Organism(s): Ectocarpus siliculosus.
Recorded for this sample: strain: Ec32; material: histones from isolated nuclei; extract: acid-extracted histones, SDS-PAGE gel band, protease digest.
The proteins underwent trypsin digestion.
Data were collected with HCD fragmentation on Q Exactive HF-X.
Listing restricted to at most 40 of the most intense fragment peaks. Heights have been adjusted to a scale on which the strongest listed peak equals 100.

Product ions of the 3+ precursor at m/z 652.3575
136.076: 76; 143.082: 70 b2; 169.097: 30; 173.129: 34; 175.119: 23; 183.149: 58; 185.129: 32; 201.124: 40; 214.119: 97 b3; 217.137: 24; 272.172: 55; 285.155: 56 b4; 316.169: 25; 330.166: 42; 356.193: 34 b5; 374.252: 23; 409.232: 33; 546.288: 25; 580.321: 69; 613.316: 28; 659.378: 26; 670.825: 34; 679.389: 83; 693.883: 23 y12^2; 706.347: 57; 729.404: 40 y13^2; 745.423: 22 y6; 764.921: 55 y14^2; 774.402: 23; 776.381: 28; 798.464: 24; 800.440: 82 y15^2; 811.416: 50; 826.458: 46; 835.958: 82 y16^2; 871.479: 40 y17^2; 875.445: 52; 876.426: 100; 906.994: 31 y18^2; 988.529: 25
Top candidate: AAAAAAAAAEAEKIAEIERK [fairly confident]
Molecular formula: C83H143N25O29; Intensity explained: 35%; Cleavages seen: 8 of 19; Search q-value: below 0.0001; From protein: NAD(P)-binding domain-containing protein (Esi_0120_0054, D7FIH3); Location: 383-402; Observed mass: 1954.051 Da; Stretches of unproven order: A9-I14, A15-K20
Likely also present: LAMIVNDGTIEK, 2+, precursor 652.35. Ions: b2 185.129, b3 316.169, y7 776.381, y8 875.445, y9 988.529